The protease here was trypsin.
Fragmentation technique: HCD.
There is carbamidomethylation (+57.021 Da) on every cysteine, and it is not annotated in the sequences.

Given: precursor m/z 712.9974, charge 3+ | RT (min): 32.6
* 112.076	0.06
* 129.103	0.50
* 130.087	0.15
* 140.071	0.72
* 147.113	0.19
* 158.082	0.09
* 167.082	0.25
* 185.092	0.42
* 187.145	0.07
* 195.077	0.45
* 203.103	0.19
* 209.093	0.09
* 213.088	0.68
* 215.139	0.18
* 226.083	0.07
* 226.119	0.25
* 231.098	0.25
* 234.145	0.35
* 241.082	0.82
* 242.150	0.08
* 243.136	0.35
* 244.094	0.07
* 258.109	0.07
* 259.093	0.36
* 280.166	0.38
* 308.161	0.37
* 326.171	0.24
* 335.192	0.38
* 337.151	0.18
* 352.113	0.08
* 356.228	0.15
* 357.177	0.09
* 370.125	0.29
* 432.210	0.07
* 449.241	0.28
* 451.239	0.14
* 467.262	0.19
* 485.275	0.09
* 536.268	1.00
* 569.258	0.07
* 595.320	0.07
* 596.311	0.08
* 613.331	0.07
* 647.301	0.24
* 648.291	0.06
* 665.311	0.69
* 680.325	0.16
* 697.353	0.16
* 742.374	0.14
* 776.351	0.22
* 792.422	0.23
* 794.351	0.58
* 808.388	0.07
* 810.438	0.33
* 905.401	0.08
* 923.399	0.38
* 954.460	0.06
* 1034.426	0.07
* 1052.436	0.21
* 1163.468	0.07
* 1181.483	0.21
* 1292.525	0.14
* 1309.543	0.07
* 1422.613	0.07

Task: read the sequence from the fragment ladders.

The neutral mass of the precursor (m/z 712.9974, 3+) is 2135.970 Da.

y ladder from the C-terminus, baseline water + proton = 19.018:
y1 147.113: +128.095 = K
y2 234.145: +87.032 = S
y3 335.192: +101.047 = T
y4 449.241: +114.049 = N
y5 536.268: +87.027 = S
y6 665.311: +129.043 = E
y7 794.351: +129.040 = E
y8 923.399: +129.048 = E
y9 1052.436: +129.037 = E
y10 1181.483: +129.047 = E
y11 1309.543: +128.060 = Q
y12 1422.613: +113.070 = L/I
MH+ - last y ion: 714.36 = a stretch of undetermined residues

Together the steps give <gap 714.36>LQEEEEESNTSK, with each open stretch written as its mass. L = Leu or Ile.

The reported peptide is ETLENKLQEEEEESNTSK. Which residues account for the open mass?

ETLENK accounts for the 714.36 gap (calc. 714.355).
Whole peptide: calculated 2135.971 Da, measured 2135.970.

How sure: 0.99
Fragment ions: 147.113 = y1 +K, 234.145 = y2 +S, 335.192 = y3 +T, 449.241 = y4 +N, 536.268 = y5 +S, 665.311 = y6 +E, 794.351 = y7 +E, 923.399 = y8 +E, 1052.436 = y9 +E, 1181.483 = y10 +E, 1309.543 = y11 +Q, 1422.613 = y12 +L, 231.098 = b2 +ET, 129.103 = y1-H2O, 130.087 = y1-NH3, 432.210 = y4-NH3, 647.301 = y6-H2O, 648.291 = y6-NH3, 776.351 = y7-H2O, 1034.426 = y9-H2O, 1163.468 = y10-H2O, 1292.525 = y11-NH3, 213.088 = b2-H2O, 326.171 = b3-H2O, 569.258 = b5-H2O, 697.353 = b6-H2O, 810.438 = b7-H2O, 203.103 = a2, 187.145 = internal TL-CO, 215.139 = internal TL, 226.083 = internal EN-H2O, 241.082 = internal EE-H2O, 242.150 = internal LQ, 243.136 = internal LE, 244.094 = internal EN, 258.109 = internal QE, 259.093 = internal EE, 356.228 = internal NKL, 357.177 = internal LEN, 485.275 = internal LENK